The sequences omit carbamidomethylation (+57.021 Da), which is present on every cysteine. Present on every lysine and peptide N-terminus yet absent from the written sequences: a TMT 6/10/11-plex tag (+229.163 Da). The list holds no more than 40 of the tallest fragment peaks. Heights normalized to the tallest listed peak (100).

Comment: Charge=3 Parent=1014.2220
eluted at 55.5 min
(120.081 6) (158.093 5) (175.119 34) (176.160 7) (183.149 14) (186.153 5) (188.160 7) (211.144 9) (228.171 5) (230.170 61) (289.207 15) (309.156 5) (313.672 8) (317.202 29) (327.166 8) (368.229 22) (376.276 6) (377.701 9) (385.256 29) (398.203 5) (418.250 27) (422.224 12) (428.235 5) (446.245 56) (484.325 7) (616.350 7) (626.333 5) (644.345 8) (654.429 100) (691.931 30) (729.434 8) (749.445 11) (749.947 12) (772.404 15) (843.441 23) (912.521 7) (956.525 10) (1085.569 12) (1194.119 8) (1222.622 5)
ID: SEPTQALELTEDDIKE(+14.02)DGIVPLR - fair; or SEPTQALELTEDDIKED(+14.02)GIVPLR - speculative
Organism: Mus musculus
Neutral mass: 3039.644 Da
Ion assignments under the best match: y1-NH3 = 158.093, y1 = 175.119, int. PL-CO = 183.149, int. PL = 211.144, whole tag = 230.170, a1 = 289.207, int. PTQ-H2O = 309.156, b1 = 317.202, int. PTQ = 327.166, y3-NH3 = 368.229, y3 = 385.256, int. PTQA = 398.203, a2 = 418.250, b2-H2O = 428.235, b2 = 446.245, y4 = 484.325, a4 = 616.350, b4-H2O = 626.333, b4 = 644.345, y6 = 654.429, y10 2+ = 691.931, int. DIKE(+14.02) = 729.434, y11 2+ = 749.445, y11 2+ iso1 = 749.947, b5 = 772.404, b6 = 843.441, y8 = 912.521, b7 = 956.525, b8 = 1085.569, b17 2+ = 1194.119, b18 2+ = 1222.622

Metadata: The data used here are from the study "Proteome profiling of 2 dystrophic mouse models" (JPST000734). The sample was taken from Mus musculus. Conditions of this sample: strain: C57BL/6 background; material: tibialis anterior muscle; health: mixed: healthy and Duchenne muscular dystrophy models; time: 80 weeks of age; multiplexed genotypes: wild type, mdx, mdx52 (3 mice each); fraction: IEF fraction 20. The digesting enzyme was trypsin. Mass spectrometer Q Exactive, fragmentation HCD.